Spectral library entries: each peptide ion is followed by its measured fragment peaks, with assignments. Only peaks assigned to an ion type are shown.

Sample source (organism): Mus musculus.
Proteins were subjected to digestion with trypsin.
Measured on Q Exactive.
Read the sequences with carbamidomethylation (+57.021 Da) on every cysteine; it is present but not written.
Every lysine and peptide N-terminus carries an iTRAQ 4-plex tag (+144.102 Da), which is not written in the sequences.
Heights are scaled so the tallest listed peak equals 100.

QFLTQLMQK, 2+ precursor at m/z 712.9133
101.071 8 imm(Q)
120.081 36 imm(F)
145.108 53 intact tag
273.168 21 b1
291.215 100 y1
402.247 17 y2-NH3
419.274 11 y2
420.231 7 b2
533.323 8 b3
550.314 19 y3
663.400 10 y4
762.429 8 b5
875.482 7 y6-NH3
892.502 8 y6
ID confidence: secure, 99%